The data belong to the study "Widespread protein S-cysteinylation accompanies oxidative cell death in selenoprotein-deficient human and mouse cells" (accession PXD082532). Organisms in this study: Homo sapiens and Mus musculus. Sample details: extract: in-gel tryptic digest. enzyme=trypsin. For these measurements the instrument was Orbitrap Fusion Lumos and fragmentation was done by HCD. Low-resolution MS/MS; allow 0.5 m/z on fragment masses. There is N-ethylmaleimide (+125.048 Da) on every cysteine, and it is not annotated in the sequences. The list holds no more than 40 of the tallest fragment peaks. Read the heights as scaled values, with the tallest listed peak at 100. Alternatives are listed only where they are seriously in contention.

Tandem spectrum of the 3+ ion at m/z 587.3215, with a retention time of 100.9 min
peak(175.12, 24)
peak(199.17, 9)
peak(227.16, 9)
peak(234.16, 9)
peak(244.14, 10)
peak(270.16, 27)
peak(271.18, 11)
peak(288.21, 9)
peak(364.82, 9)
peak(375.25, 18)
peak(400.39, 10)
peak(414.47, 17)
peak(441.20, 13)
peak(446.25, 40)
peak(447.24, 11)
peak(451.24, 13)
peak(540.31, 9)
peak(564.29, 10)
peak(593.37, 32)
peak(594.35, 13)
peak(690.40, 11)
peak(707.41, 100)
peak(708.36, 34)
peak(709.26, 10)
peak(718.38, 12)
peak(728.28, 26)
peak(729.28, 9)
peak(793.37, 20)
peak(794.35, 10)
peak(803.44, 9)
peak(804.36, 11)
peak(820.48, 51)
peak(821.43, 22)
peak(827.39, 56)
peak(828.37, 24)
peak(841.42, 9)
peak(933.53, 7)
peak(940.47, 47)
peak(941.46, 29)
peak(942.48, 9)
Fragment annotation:
175.12  y_1
270.16  y_2-H2O
288.21  y_2
364.82  b_6 2+
375.25  y_3
414.47  b_7 2+
446.25  y_4
447.24  y_4 isotope
593.37  y_5
594.35  y_5 isotope
690.40  y_6-NH3 or y_12-H2O 2+
707.41  y_6
708.36  y_6 isotope
728.28  b_6
729.28  b_6 isotope
793.37  b_14 2+
803.44  y_7-NH3
820.48  y_7
821.43  y_7 isotope
827.39  b_7
828.37  b_7 isotope
933.53  y_8
940.47  b_8
941.46  b_8 isotope
Candidate: KHPEVDVLINFASLR plus a sodium ion in place of a proton (+21.982 Da), site not determined
Assignment confidence: strong